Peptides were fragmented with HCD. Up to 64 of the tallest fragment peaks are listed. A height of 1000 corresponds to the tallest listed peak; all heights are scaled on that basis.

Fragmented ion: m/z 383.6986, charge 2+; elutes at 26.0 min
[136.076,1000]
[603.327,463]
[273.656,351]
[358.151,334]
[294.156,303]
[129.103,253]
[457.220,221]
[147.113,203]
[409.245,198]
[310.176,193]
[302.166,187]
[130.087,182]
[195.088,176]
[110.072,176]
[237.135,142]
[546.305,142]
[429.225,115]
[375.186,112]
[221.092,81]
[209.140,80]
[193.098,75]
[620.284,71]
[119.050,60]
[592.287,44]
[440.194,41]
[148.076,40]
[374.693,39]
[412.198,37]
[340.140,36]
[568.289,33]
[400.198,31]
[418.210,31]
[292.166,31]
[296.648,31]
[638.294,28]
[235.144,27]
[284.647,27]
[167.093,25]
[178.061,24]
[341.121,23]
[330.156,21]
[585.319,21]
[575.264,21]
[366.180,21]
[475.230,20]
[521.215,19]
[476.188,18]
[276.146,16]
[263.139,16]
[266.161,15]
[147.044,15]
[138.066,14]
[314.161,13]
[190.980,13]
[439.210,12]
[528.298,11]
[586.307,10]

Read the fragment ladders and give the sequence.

A precursor at m/z 383.6986 with charge 2+ means a neutral mass of 765.383 Da.

Stepping through the y ions from the C-terminus, beginning from water plus a proton (19.018):
y1 147.113: +128.095 = K
y2 310.176: +163.063 = Y
y3 409.245: +99.069 = V
y4 546.305: +137.060 = H
y5 603.327: +57.022 = G
MH+ minus the last y ion: 163.06 = Y

From the N-terminus, the b series, with one proton (1.007) as its origin:
b2 221.092: +220.085 = a gap that could be G + Y
b3 358.151: +137.059 = H
b4 457.220: +99.069 = V
b5 620.284: +163.064 = Y
The whole peptide (MH+ - H2O) lies 128.10 above the last b ion, matching K

Peptide matched to the spectrum: YGHVYK, computed mass 765.381 Da.

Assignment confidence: 98%
Fragment annotation:
110.07 → immonium H
129.10 → y1-18
130.09 → y1-17
136.08 → immonium Y
147.11 → y1
167.09 → GH-28 internal
193.10 → a2
195.09 → GH internal
209.14 → HV-28 internal
221.09 → b2
235.14 → VY-28 internal
237.14 → HV internal
263.14 → VY internal
273.66 → y4^2+
292.17 → y2-18
294.16 → GHV internal
302.17 → y5^2+
310.18 → y2
330.16 → a3
340.14 → b3-18
358.15 → b3
374.69 → p-18^2+
375.19 → p-17^2+
400.20 → HVY internal
409.25 → y3
429.23 → a4
439.21 → b4-18
457.22 → b4
546.31 → y4
592.29 → a5
603.33 → y5
620.28 → b5